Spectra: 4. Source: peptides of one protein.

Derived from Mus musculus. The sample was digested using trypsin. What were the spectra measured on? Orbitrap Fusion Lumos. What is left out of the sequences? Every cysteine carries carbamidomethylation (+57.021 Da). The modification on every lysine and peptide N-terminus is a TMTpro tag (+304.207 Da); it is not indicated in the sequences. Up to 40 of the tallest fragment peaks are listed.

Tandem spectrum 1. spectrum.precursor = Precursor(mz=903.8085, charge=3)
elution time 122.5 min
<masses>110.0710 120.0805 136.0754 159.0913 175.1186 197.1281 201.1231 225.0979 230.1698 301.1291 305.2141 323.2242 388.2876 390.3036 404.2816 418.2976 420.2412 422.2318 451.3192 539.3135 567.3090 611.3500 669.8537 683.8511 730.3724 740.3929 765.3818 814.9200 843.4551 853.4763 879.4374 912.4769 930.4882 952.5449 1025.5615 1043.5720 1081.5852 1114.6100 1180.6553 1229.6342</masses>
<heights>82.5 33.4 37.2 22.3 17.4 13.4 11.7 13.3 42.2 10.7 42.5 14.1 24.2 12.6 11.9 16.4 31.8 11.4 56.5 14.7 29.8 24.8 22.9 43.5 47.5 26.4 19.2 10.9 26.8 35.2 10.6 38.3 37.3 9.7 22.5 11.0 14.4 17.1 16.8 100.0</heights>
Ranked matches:
- DFYLSIADHYVEVLECK	99%
Fragment ions: 451.3192 y1, 611.3500 y2, 740.3929 y3, 853.4763 y4, 952.5449 y5, 1081.5852 y6, 1180.6553 y7, 420.2412 b1, 567.3090 b2, 730.3724 b3, 843.4551 b4, 930.4882 b5, 1043.5720 b6, 1114.6100 b7, 1229.6342 b8, 683.8511 b9²⁺, 765.3818 b10²⁺, 814.9200 b11²⁺, 879.4374 b12²⁺, 912.4769 b5-H2O, 1025.5615 b6-H2O, 539.3135 a2, 201.1231 internal LS, 301.1291 internal HY, 110.0710 immonium H, 120.0805 immonium F, 136.0754 immonium Y, 305.2141 intact tag

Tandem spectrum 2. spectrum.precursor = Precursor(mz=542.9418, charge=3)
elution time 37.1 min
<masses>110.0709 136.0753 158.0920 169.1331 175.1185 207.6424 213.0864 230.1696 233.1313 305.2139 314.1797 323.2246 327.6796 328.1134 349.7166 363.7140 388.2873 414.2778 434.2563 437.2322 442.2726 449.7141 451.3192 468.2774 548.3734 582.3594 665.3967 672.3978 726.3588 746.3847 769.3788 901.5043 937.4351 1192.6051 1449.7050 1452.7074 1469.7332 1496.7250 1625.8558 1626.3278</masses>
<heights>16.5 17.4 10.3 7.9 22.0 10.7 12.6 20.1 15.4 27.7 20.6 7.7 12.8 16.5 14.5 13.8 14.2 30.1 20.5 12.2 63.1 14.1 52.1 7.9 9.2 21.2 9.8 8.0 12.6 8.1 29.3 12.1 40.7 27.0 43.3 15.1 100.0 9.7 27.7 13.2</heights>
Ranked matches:
- HPDDEM[+15.9949]MK	98%
Fragment ions: 451.3192 y1, 582.3594 y2, 442.2726 b1, 327.6796 b3²⁺, 769.3788 b4, 449.7141 b5²⁺, 665.3967 y3-CH4SO, 414.2778 a1, 328.1134 internal PDD, 110.0709 immonium H, 305.2139 intact tag

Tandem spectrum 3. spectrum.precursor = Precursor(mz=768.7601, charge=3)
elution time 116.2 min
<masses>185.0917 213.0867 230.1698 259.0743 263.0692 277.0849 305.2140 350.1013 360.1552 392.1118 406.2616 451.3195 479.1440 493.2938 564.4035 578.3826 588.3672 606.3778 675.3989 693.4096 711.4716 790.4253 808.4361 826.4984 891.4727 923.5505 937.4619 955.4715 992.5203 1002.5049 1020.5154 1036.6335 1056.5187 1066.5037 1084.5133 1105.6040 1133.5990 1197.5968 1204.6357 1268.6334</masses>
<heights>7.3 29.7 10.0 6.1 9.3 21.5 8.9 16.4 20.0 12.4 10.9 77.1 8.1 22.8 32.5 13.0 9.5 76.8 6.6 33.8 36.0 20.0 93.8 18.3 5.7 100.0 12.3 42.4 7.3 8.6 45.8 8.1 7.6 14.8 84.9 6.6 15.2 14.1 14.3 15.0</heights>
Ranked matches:
- TSISDM[+15.9949]ELALPDFLK	99%
Fragment ions: 451.3195 y1, 564.4035 y2, 711.4716 y3, 826.4984 y4, 923.5505 y5, 1036.6335 y6, 675.3989 y9²⁺, 406.2616 b1, 493.2938 b2, 606.3778 b3, 693.4096 b4, 808.4361 b5, 955.4715 b6, 1084.5133 b7, 1197.5968 b8, 1268.6334 b9, 588.3672 b3-H2O, 790.4253 b5-H2O, 891.4727 b6-CH4SO, 937.4619 b6-H2O, 1020.5154 b7-CH4SO, 1066.5037 b7-H2O, 1133.5990 b8-CH4SO, 1204.6357 b9-CH4SO, 578.3826 a3, 1056.5187 a7, 185.0917 internal PD-CO, 213.0867 internal PD, 259.0743 internal M[+15.9949]E-H2O, 263.0692 internal DM[+15.9949], 277.0849 internal M[+15.9949]E, 350.1013 internal SDM[+15.9949], 360.1552 internal PDF, 392.1118 internal DM[+15.9949]E, 479.1440 internal SDM[+15.9949]E, 305.2140 intact tag

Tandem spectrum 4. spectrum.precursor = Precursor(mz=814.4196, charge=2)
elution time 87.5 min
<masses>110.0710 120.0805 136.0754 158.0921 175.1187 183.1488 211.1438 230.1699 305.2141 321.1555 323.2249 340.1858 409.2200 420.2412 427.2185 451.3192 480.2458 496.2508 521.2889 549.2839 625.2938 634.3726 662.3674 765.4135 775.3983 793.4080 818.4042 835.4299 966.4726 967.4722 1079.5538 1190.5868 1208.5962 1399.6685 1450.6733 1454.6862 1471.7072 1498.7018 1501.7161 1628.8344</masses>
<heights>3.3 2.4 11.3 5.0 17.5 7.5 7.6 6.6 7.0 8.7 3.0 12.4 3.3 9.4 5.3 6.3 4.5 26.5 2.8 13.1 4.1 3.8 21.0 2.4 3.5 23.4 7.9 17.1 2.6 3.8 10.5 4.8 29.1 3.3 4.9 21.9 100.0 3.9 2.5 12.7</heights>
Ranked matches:
- DELMPLESAYR	99%
Fragment ions: 175.1187 y1, 409.2200 y3, 496.2508 y4, 625.2938 y5, 835.4299 y7, 966.4726 y8, 1079.5538 y9, 1208.5962 y10, 420.2412 b1, 549.2839 b2, 662.3674 b3, 793.4080 b4, 158.0921 y1-NH3, 321.1555 y2-NH3, 818.4042 y7-NH3, 1190.5868 y10-H2O, 775.3983 b4-H2O, 521.2889 a2, 634.3726 a3, 765.4135 a4, 183.1488 internal PL-CO, 211.1438 internal PL, 340.1858 internal PLE, 427.2185 internal PLES, 136.0754 immonium Y, 305.2141 intact tag

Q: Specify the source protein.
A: Cartilage-associated protein (Crtap, Q9CYD3).

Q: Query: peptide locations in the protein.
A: DELMPLESAYR (38-48), HPDDEMMK (174-181), TSISDMELALPDFLK (223-237), DFYLSIADHYVEVLECK (257-273).

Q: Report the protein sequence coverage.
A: 51 of its 400 residues (13%).